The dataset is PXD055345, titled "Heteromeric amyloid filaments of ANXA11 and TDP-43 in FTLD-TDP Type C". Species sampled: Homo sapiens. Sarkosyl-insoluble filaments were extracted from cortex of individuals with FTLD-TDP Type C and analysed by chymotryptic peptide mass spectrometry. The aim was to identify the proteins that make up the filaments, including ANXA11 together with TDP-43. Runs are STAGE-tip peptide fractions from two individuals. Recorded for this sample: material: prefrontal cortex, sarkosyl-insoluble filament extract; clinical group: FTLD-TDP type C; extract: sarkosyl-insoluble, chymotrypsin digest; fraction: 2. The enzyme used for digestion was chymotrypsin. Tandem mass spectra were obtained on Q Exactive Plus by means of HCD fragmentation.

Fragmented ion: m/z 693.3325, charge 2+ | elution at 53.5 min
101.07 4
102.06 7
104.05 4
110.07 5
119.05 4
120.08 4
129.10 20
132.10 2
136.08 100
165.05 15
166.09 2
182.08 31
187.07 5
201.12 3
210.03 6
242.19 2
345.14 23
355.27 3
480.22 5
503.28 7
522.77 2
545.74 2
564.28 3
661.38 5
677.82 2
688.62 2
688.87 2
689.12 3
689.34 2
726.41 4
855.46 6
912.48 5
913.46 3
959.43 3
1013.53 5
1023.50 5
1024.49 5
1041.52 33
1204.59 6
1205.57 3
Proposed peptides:
  KLLNQEEGEYY - 0.99
PTMs: none
Formula: C62H92N14O22
Error: -0.4 ppm
Bonds covered: 7 of 10
Observed mass: 1384.650 Da
Stretches of unproven order: K1-L2, N4-E6
Matched peaks:
101.07 4 imm Q
102.06 7 imm E
104.05 4 n/a
110.07 5 n/a
119.05 4 n/a
120.08 4 n/a
129.10 20 n/a
132.10 2 n/a
136.08 100 imm Y
165.05 15 n/a
166.09 2 n/a
182.08 31 y1
187.07 5 internal EG
201.12 3 n/a
210.03 6 n/a
242.19 2 b2
345.14 23 y2
355.27 3 b3
480.22 5 n/a
503.28 7 n/a
522.77 2 n/a
545.74 2 n/a
564.28 3 n/a
661.38 5 n/a
677.82 2 n/a
688.62 2 n/a
688.87 2 n/a
689.12 3 n/a
689.34 2 n/a
726.41 4 b6
855.46 6 b7
912.48 5 b8
913.46 3 n/a
959.43 3 n/a
1013.53 5 a9
1023.50 5 b9-H2O
1024.49 5 b9-NH3
1041.52 33 b9
1204.59 6 b10
1205.57 3 n/a